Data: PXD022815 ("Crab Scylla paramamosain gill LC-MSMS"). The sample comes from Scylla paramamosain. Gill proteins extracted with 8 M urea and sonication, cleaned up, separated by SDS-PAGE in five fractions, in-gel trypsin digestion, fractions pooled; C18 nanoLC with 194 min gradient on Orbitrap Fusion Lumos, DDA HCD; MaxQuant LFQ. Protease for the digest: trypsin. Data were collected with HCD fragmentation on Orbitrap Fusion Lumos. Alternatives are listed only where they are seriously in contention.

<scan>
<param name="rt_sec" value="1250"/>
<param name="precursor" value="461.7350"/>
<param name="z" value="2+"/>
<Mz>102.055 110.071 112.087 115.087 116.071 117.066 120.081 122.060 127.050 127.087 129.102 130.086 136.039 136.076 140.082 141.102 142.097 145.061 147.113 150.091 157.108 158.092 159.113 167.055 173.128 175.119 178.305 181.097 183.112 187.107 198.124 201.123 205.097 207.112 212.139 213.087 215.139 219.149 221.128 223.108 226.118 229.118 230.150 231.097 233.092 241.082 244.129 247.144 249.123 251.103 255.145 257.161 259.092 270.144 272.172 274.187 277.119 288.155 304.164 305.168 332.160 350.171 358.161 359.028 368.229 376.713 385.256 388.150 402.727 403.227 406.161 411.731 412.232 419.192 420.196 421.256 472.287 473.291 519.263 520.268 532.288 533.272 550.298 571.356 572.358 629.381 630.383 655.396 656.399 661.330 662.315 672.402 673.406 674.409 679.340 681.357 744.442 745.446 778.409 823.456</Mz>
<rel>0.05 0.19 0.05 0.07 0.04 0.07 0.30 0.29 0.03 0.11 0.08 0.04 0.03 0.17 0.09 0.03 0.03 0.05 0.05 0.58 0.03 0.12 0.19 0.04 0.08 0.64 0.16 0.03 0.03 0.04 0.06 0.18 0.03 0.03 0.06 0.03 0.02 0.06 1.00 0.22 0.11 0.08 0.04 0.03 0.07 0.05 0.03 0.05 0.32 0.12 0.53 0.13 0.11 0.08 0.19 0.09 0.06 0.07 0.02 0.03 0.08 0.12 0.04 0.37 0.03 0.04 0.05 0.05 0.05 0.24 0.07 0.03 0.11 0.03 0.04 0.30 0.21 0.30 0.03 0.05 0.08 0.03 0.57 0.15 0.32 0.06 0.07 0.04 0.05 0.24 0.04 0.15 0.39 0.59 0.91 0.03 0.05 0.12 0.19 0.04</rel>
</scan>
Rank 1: GSVEEFVR [0.99]
Calculated mass: 921.4556 Da; Precursor mass error: -0.2 ppm; Matched intensity: 30%; From protein: Formimidoyltransferase-cyclodeaminase (O3P69_009596, A0AAW0SUM1); Taxon: Scylla paramamosain; Precursor neutral mass: 921.455 Da
Matched peaks: 175.119 y1 | 274.187 y2 | 421.256 y3 | 550.298 y4 | 679.340 y5 | 778.409 y6 | 145.061 b2 | 244.129 b3 | 157.108 y1-H2O | 158.092 y1-NH3 | 257.161 y2-NH3 | 532.288 y4-H2O | 533.272 y4-NH3 | 661.330 y5-H2O | 662.315 y5-NH3 | 127.050 b2-H2O | 226.118 b3-H2O | 117.066 a2 | 358.161 internal VEE | 388.150 internal EEF-H2O | 406.161 internal EEF | 102.055 immonium E | 112.087 immonium R-NH3 | 120.081 immonium F